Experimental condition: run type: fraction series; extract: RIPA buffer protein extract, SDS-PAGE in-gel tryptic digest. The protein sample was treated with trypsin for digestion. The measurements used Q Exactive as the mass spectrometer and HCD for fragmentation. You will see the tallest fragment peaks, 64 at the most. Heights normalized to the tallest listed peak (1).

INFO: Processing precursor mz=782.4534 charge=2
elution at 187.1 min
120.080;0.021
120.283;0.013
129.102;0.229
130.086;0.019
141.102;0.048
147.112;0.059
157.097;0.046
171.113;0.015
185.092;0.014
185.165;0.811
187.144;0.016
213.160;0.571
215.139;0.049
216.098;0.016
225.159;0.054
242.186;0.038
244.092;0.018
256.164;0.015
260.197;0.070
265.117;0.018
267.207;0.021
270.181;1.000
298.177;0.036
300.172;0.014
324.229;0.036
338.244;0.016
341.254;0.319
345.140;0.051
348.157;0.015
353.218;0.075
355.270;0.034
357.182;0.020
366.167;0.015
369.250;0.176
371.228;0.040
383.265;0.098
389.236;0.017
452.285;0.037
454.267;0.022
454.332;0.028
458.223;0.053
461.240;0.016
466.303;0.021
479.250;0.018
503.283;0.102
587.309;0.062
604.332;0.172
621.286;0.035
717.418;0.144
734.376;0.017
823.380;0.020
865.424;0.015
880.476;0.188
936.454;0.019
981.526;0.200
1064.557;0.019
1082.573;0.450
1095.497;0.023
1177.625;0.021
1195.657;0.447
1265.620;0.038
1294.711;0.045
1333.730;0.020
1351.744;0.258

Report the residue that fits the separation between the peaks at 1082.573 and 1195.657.
That is a gap of 113.084, so it matches leucine or isoleucine (L/I) (residue mass 113.084).

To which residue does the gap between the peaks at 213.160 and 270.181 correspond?
The peaks are 57.021 apart, matching glycine (G) with residue mass 57.021.

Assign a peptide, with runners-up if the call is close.
VLGVLTTYLTNELK
Estimated confidence: very high, 99%

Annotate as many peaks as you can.
b3 at 270.181, a2 at 185.165, b2 at 213.160, y9 at 1082.573, y10 at 1195.657, a4 at 341.254, y12 at 1351.744, y1-18 at 129.102, y8 at 981.526, y7 at 880.476, b4 at 369.250, y5 at 604.332, y6 at 717.418, y4 at 503.283, LGVL internal at 383.265, y2 at 260.197, y5-17 at 587.309, y1 at 147.112, LTNE internal at 458.223, TNE internal at 345.140, LT internal at 215.139, GV internal at 157.097, y3-18 at 371.228, a3 at 242.186, y12-18 at 1333.730, y9-18 at 1064.557, y1-17 at 130.086, NE internal at 244.092, LTTY internal at 479.250, TY internal at 265.117, y3 at 389.236, TN internal at 216.098, LT-28 internal at 187.144, LG internal at 171.113, TTY-18 internal at 348.157, TTY internal at 366.167